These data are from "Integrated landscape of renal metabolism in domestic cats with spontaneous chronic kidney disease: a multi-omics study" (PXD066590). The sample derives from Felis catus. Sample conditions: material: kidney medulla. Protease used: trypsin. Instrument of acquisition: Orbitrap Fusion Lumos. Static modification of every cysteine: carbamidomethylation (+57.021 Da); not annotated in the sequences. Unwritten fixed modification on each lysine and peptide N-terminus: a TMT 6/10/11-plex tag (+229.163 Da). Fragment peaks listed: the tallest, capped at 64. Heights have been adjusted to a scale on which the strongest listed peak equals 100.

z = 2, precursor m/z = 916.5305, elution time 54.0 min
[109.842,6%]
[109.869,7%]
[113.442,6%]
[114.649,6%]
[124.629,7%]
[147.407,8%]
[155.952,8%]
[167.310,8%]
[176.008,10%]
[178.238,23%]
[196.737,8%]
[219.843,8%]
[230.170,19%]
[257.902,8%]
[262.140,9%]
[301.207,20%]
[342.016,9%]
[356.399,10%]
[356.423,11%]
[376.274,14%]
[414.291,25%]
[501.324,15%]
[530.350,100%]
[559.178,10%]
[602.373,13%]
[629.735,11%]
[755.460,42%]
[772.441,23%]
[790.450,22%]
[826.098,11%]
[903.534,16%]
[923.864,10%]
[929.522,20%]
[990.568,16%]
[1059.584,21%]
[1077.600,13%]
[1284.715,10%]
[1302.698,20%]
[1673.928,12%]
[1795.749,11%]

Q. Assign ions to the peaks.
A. 376.274 y1+ +K, 530.350 y3+ +PG, 755.460 y5+ +PQ, 929.522 y7+ +SS, 301.207 b1+ +A, 414.291 b2+ +L, 501.324 b3+ +S, 602.373 b4+ +T, 790.450 b6+ +TS, 903.534 b7+ +I, 990.568 b8+ +S, 1077.600 b9+ +S, 772.441 b6-H2O+, 1059.584 b9-H2O+, 230.170 cleaved tag

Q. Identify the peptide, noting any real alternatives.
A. ALSTTSISSPQPGK, very high, 99%

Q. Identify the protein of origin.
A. Drebrin like (A0ABI7X7M6), residues 350 to 363; it is shared, with other genes numbering 7.

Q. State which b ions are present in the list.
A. b1, b2, b3, b4, b6, b7, b8 and b9.